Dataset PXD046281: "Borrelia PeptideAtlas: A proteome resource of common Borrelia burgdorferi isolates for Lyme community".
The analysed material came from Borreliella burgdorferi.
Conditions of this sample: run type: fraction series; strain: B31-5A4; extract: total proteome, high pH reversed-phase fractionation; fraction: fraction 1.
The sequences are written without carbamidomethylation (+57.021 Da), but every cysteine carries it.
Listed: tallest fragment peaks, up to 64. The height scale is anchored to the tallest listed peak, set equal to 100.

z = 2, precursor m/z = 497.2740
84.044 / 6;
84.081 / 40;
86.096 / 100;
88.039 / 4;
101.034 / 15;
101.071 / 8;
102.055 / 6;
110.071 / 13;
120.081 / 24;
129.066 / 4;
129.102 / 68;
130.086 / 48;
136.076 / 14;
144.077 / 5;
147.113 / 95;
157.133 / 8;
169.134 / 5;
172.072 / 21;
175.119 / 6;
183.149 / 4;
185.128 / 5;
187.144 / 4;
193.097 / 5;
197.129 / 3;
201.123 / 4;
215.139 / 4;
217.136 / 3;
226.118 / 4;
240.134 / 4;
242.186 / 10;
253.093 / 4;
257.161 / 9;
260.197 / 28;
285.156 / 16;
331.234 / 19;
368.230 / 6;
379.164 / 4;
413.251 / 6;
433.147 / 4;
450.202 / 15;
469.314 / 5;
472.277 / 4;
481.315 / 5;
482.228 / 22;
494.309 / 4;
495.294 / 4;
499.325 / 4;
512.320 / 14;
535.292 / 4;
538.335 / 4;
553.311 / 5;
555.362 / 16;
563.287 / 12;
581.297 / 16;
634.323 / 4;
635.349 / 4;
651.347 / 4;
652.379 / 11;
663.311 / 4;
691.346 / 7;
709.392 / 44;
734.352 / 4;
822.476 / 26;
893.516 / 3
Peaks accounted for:
84.081 imm(K-NH3)
86.096 imm(L/I)
129.102 y1-H2O
130.086 y1-NH3
147.113 y1
242.186 b2
260.197 y2
538.335 b5-H3PO4
734.352 y6-NH3
Assignment: KIVT(+79.97)NPLK via the M+1 peak, tentative; or KIVT(+79.97)N(+0.98)PLK, speculative
Neutral mass: 992.533 Da (M+1 peak)